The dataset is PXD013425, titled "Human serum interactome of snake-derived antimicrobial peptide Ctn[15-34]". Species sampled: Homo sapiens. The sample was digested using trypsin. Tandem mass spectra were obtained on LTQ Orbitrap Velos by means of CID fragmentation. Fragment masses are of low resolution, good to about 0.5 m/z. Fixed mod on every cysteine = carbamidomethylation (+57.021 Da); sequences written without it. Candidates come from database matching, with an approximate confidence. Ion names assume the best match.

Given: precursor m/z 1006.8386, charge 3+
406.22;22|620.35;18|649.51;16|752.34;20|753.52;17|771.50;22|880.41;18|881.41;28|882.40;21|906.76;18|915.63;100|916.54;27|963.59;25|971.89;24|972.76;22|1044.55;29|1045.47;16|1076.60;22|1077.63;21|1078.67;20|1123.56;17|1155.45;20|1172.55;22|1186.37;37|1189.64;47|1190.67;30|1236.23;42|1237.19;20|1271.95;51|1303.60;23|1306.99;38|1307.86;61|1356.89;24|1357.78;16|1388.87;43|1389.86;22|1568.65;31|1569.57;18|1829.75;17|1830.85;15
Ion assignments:
y6+	771.50
y9+ +GTD	1044.55
y10+ +Q	1172.55
y11+ +M	1303.60
y16+	1829.75
y16++	915.63
y17++ +L	971.89
y22++	1236.23
y23++ +A	1271.95
y25++ +YA	1388.87
b10+	963.59
b11+ +L	1076.60
b12+ +L	1189.64
b26++	1356.89
y10-NH3+	1155.45
y3+ or b4+	406.22
y24++ or b25++	1306.99
y9+ isotope	1045.47
b12+ isotope	1190.67
y16+ isotope	1830.85
Hits:
1. GGKYAATSQVLLPSKDVMQGTDEHVVCK: 99%
Mods: only the fixed ones | Molecular formula: C129H212N36O43S2 | Calculated mass: 3017.4950 Da | Mass error: -0.4 ppm | Intensity explained: 57% | Bond coverage: 11 of 27 | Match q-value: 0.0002 | Protein: Immunoglobulin heavy constant mu (IGHM, P01871) | Position in protein: 62-89 | Order not shown by the fragments: G1-K3, Y4-A5, T7-V10, P13-V17, G20-D22, E23-V26, C27-K28